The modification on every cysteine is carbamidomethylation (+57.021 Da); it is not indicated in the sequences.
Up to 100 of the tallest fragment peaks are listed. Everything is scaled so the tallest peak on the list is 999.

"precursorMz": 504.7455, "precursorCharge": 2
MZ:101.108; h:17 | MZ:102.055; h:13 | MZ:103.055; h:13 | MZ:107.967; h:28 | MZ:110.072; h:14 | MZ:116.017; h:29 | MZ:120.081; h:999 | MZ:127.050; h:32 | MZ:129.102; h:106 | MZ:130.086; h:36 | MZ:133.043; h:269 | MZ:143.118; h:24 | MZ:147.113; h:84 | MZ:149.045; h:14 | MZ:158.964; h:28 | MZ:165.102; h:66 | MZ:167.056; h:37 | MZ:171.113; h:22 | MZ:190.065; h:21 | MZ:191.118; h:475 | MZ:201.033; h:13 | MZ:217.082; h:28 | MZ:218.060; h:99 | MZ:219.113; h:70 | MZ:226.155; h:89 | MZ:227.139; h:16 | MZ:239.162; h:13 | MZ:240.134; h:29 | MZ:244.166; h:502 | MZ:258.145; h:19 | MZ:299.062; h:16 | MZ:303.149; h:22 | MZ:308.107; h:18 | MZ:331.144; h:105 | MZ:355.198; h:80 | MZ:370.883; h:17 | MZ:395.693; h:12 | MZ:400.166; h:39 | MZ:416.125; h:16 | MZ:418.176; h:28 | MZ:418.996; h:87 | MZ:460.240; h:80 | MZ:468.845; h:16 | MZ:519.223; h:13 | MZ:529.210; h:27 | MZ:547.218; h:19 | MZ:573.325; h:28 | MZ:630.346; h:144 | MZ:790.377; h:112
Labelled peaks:
* 147.113 = y1+
* 244.166 = y2+
* 460.240 = y4+
* 573.325 = y5+
* 630.346 = y6+
* 790.377 = y7+
* 395.693 = y7++
* 219.113 = b2+
* 129.102 = y1-H2O+
* 130.086 = y1-NH3+
* 226.155 = y2-H2O+
* 227.139 = y2-NH3+
* 355.198 = y3-H2O+
* 191.118 = a2+
* 143.118 = internal GL-CO
* 171.113 = internal GL
* 190.065 = internal CG-CO
* 217.082 = internal SQ(deam)
* 218.060 = internal CG
* 240.134 = internal GLS-H2O
* 258.145 = internal GLS
* 308.107 = internal FC
* 331.144 = internal CGL
* 418.176 = internal CGLS
* 101.108 = imm. K
* 120.081 = imm. F
* 133.043 = imm. C(cam)
Plausible peptides:
1) AFCGLSQ(deam)PK (confident)
PTMs: deamidation on Q7; Formula: C44H69N11O14S; Theoretical neutral mass: 1007.4746 Da; Error: +1.8 ppm; Intensity explained: 86%; Bond coverage: 6 of 8; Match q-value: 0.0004; Protein's organism: Rattus norvegicus; Residues the ladder does not order: A1-F2, S6-Q7

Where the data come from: The sample was taken from Rattus norvegicus. Sample details: method: nanoLC-MS/MS, data-dependent acquisition, label-free. The proteins had been digested by trypsin.